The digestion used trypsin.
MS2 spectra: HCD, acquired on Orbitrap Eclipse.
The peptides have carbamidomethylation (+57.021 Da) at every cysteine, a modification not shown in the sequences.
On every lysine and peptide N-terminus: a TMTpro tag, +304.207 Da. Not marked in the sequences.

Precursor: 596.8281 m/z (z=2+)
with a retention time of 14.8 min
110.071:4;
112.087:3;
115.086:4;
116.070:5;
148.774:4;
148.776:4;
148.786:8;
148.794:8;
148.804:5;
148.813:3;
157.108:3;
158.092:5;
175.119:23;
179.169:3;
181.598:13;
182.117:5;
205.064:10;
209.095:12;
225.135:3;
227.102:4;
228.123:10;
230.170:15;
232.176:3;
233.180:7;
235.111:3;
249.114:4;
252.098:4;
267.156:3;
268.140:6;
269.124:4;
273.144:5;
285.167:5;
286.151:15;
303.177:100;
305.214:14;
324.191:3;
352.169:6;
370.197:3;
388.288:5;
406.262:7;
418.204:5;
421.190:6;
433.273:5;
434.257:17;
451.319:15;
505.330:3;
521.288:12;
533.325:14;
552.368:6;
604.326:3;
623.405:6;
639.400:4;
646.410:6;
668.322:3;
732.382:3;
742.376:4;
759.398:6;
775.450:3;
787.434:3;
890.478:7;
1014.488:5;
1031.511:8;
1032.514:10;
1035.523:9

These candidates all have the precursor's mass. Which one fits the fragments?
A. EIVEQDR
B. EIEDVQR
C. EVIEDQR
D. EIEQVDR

C, i.e. EVIEDQR. Matched b and y ions per candidate: 6 for A, 5 for B, 9 for C and 3 for D.

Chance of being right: 0.98
Ions assigned: 175.119 (y(1)); 303.177 (y(2)); 418.204 (y(3)); 759.398 (y(6)); 434.257 (b(1)); 533.325 (b(2)); 646.410 (b(3)); 775.450 (b(4)); 890.478 (b(5)); 157.108 (y(1)-H2O); 158.092 (y(1)-NH3); 285.167 (y(2)-H2O); 286.151 (y(2)-NH3); 742.376 (y(6)-NH3); 406.262 (a(1)); 505.330 (a(2)); 112.087 (R-NH3 immonium); 305.214 (whole tag)